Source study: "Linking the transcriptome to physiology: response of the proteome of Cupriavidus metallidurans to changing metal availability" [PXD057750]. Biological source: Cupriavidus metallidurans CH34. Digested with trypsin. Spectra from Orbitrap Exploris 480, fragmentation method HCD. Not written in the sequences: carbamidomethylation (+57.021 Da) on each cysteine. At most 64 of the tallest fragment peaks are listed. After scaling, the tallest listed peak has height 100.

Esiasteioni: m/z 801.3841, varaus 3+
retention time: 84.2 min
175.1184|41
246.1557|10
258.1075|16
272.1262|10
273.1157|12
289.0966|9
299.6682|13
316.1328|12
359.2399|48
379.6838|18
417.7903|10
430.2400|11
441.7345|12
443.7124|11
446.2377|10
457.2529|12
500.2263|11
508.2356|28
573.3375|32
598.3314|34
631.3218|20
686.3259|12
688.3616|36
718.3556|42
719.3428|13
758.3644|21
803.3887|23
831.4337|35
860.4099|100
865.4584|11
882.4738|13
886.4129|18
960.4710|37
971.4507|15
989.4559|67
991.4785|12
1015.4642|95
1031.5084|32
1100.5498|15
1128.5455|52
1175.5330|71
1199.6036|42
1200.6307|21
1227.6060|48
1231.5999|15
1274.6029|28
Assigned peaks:
- 175.1184: y1
- 246.1557: y2
- 258.1075: internal QE
- 272.1262: internal SSP
- 289.0966: internal CQ
- 299.6682: b6(2+)
- 359.2399: y3
- 379.6838: b7(2+)
- 430.2400: b4
- 443.7124: b8(2+)
- 508.2356: b9(2+)
- 573.3375: y5
- 598.3314: b6
- 688.3616: y6
- 758.3644: b7
- 803.3887: y7
- 860.4099: y8
- 886.4129: b8
- 971.4507: y9-H2O
- 989.4559: y9
- 1015.4642: b9
- 1100.5498: a10
- 1128.5455: b10
- 1175.5330: y10
- 1227.6060: b11
- 1274.6029: y11
Matches:
  RVSSPACQEIVWEGN(deam)DVDLAR (prob. 99%)
Mods: deamidation on N15
Molecular formula: C101H160N30O36S
Precursor mass error: -1.1 ppm
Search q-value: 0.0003
Taxon: Cupriavidus metallidurans
Precursor neutral mass: 2401.130 Da
Stretches of unproven order: R1-S4, P5-A6, V17-D18